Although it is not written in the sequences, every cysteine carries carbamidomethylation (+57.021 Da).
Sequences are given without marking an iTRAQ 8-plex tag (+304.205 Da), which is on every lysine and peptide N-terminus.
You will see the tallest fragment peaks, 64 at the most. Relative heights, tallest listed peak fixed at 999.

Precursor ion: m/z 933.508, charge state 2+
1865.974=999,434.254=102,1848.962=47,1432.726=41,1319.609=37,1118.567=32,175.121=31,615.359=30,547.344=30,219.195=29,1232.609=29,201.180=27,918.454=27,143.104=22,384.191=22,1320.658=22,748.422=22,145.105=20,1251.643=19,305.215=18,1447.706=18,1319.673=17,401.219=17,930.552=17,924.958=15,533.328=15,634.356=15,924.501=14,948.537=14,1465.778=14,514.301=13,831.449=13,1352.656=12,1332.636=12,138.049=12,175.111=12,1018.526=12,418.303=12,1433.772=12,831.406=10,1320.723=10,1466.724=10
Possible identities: {"EISNTVSSETLPER": "99%"}
Modifications: only the fixed ones
Elemental formula: C71[13C]7H132N21[15N]O30
Matched intensity: 78%
Bonds covered: 10 of 13
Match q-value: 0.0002
Observed mass: 1865.001 Da
Peak annotations: 1865.974 (prec+); 434.254 (b1+); 1432.726 (y13+); 1118.567 (y10+); 175.121 (y1+); 547.344 (b2+); 1232.609 (y11+); 918.454 (y8+); 384.191 (y3-NH3+); 748.422 (b4+); 1251.643 (b9+); 305.215 (whole tag); 401.219 (y3+); 924.501 (prec-H2O++); 948.537 (b6+); 1465.778 (b11+); 514.301 (y4+); 831.449 (b5-H2O+); 1018.526 (b7-NH3+); 831.406 (y7+)

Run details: Sample origin: Arachis hypogaea. The sample: run type: fraction series; material: shell; extract: high-pH reversed-phase peptide fraction; itraq channels: mixed treatment conditions. Digestion was done with trypsin. The instrument used was TripleTOF 5600.